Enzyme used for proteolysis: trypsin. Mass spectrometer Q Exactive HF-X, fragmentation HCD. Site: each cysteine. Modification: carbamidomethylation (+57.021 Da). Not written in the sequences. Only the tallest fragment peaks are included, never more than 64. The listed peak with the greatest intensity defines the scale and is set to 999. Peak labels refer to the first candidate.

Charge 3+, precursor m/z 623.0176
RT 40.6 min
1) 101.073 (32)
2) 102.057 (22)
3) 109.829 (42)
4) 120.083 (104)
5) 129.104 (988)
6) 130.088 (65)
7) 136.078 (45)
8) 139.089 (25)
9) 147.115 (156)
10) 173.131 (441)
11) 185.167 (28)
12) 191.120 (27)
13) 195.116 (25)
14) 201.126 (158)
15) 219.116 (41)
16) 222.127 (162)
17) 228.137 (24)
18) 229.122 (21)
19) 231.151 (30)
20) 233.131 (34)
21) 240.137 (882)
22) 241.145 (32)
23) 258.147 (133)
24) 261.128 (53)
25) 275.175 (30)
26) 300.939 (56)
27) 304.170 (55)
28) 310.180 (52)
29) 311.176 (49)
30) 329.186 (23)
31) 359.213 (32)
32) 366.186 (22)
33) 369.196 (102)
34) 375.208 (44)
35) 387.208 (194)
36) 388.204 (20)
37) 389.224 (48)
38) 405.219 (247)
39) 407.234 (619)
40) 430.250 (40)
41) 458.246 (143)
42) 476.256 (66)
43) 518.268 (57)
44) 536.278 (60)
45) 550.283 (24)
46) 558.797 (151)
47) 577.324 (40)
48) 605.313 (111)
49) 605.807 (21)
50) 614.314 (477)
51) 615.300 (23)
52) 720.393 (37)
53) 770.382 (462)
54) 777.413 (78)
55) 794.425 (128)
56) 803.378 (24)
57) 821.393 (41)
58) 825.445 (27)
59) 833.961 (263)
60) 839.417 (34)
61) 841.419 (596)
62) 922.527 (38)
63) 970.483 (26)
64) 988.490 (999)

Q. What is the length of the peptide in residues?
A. It contains 17 residues.

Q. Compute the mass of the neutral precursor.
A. Subtract 1.00728 from the m/z and multiply the result by 3: 1866.031 Da.

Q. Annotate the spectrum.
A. 147.115 (y1 +K), 275.175 (y3 +GA), 794.425 (y8), 922.527 (y9 +K), 720.393 (y13(2+)), 777.413 (y14(2+) +N), 833.961 (y15(2+) +L), 201.126 (b2 +TV), 825.445 (b15(2+)), 129.104 (y1-H2O), 130.088 (y1-NH3), 258.147 (y3-NH3), 577.324 (b10-NH3(2+)), 173.131 (a2), 101.073 (Q immonium), 102.057 (E immonium), 120.083 (F immonium)

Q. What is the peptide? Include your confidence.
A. TVLNEQFIKPGEVHGAK
Assignment confidence: very high

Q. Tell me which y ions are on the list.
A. y1, y3, y8, y9, y13, y14 and y15.